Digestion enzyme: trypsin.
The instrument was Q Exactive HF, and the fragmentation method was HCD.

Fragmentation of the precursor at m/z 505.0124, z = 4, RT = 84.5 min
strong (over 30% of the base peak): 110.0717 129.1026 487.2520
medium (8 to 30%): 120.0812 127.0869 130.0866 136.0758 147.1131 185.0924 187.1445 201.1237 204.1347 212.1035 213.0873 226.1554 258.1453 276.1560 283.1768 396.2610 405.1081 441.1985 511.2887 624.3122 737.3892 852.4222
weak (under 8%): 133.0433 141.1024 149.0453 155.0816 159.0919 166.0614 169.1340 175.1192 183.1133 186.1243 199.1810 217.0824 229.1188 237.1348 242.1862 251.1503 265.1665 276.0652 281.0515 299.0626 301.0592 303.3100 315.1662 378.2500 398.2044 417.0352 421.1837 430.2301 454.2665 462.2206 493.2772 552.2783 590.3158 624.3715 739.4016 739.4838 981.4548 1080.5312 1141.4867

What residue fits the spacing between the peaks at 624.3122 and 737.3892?
Taking the difference yields 113.0770, in agreement with leucine or isoleucine (L/I), residue mass 113.0841.

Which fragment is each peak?
129.1026 -> y1-H2O, 110.0717 -> imm(H), 487.2520 -> y5, 511.2887 -> b5, 204.1347 -> y2, 147.1131 -> y1, 441.1985 -> int. PDID, 130.0866 -> y1-NH3, 127.0869 -> a2, 737.3892 -> y7, 624.3122 -> y6, 283.1768 -> b3, 396.2610 -> b4, 852.4222 -> y8, 624.3715 -> b6, 430.2301 -> y4, 739.4016 -> b7, 155.0816 -> b2, 378.2500 -> b4-H2O, 454.2665 -> int. PKLD, 493.2772 -> b5-H2O, 265.1665 -> b3-H2O, 421.1837 -> int. HGPE, 1080.5312 -> y10, 315.1662 -> y3-H2O, 186.1243 -> y2-H2O

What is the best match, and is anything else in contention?
GPKLDIDTPDIDIHGPEGK
ID confidence: very high, 99%

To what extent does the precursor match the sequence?
The mass error is +2.0 ppm, as the calculated m/z is 505.0114.

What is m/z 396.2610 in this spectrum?
mz=396.2610; ion=b4; description=the first 4 residues (GPKL), charge 1+

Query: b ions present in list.
b2, b3, b4, b5, b6 and b7.

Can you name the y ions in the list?
y1, y2, y4, y5, y6, y7, y8 and y10.